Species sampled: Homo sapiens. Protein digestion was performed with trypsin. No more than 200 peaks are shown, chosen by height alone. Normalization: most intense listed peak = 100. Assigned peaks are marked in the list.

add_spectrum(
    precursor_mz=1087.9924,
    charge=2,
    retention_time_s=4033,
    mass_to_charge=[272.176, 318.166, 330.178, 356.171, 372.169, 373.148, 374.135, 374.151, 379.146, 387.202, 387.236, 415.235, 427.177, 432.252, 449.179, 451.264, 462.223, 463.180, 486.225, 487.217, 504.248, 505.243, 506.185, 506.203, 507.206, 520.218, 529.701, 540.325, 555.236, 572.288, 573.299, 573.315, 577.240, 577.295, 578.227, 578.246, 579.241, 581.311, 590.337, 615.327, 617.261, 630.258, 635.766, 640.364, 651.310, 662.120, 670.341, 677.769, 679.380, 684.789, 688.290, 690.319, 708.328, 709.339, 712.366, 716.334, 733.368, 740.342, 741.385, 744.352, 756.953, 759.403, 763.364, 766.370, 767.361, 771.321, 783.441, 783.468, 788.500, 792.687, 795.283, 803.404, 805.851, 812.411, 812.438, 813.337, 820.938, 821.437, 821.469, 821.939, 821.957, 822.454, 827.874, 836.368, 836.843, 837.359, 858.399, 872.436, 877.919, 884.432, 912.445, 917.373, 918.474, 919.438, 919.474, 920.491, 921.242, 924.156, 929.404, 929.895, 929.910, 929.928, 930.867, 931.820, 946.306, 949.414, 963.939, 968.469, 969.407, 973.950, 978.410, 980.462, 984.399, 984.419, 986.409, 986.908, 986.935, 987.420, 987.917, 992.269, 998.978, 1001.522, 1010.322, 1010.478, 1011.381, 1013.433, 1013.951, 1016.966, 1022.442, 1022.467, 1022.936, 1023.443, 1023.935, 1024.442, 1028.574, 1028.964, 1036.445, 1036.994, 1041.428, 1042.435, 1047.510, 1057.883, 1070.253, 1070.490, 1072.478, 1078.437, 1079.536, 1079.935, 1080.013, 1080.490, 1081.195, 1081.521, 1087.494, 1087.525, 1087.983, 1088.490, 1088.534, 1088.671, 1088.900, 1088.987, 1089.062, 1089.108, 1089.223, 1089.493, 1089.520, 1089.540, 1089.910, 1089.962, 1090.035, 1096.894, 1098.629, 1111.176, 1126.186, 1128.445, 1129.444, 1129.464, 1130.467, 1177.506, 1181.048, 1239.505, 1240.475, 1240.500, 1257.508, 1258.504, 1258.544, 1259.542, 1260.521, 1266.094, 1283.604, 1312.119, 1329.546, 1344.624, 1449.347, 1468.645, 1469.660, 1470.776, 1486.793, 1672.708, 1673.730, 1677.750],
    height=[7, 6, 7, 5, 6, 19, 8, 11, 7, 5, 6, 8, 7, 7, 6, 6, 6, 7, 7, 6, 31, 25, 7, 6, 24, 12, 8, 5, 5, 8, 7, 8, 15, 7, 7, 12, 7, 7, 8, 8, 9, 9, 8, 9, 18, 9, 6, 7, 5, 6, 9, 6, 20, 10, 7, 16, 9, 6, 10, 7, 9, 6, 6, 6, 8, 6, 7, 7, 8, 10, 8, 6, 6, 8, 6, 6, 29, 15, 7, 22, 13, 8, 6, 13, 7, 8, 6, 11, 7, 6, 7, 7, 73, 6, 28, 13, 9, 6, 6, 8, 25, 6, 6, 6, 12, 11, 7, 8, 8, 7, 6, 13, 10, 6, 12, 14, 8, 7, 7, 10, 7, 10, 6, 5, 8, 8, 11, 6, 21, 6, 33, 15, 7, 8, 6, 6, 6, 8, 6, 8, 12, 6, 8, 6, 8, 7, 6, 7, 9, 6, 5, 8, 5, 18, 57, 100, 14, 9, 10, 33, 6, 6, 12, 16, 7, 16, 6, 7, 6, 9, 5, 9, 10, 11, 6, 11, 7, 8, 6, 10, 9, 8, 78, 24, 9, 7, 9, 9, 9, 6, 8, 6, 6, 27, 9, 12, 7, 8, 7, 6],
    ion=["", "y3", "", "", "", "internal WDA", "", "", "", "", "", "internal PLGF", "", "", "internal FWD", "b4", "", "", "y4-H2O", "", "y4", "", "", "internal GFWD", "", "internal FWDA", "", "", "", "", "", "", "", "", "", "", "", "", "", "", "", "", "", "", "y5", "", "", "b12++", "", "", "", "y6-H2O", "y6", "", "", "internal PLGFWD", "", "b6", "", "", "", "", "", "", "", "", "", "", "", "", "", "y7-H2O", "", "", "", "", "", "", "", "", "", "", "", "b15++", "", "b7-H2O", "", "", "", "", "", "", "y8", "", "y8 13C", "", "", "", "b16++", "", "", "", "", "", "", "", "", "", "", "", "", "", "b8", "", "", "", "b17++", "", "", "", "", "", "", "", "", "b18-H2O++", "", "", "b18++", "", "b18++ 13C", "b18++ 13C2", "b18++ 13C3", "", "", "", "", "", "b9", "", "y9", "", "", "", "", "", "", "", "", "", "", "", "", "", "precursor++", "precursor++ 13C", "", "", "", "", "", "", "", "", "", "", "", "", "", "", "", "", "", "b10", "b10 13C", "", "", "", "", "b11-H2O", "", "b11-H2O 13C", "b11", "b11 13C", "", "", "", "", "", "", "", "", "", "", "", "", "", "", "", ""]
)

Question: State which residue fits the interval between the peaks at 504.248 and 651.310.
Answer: The step is 147.062; phenylalanine (F) has residue mass 147.068 and matches it.

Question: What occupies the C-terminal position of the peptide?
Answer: It is leucine or isoleucine (L/I).

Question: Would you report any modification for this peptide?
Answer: Yes, the following: carbamidomethylation on C6.

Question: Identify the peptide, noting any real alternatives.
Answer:
1. VTIHEC[Carbamidomethyl]DEGSEPLGFWDAL (near certain, 99%)

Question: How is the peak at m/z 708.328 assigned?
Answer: m/z 708.328 is assigned as y6, that is, the last 6 residues (GFWDAL), charge 1+.

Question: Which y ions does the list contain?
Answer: y3, y4, y5, y6, y8 and y9.